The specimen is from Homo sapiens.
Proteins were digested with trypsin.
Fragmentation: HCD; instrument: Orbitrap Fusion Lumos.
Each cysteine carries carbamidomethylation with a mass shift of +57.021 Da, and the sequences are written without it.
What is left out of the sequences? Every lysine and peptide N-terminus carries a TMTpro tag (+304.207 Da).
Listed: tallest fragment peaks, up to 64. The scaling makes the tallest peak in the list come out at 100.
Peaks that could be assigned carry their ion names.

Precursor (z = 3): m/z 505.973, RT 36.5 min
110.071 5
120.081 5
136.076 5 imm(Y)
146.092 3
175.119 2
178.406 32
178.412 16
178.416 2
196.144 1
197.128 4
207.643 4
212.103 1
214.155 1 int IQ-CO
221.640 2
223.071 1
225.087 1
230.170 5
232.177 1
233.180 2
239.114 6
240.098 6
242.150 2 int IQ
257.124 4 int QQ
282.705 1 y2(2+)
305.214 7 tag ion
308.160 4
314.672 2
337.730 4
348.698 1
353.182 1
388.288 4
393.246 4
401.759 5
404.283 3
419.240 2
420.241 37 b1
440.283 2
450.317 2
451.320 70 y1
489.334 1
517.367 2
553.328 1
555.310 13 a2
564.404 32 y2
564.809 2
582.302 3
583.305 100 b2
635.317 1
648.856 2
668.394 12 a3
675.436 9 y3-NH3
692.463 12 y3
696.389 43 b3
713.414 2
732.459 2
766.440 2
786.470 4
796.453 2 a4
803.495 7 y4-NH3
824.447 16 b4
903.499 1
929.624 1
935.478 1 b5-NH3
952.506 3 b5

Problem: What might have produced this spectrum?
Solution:
#1 DYIQQLK (confidence 99%)

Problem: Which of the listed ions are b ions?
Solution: b1, b2, b3, b4 and b5.

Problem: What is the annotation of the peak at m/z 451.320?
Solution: Peak at m/z 451.320, assigned y1: the last residue (K), charge 1+.

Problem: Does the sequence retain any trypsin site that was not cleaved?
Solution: No missed cleavages.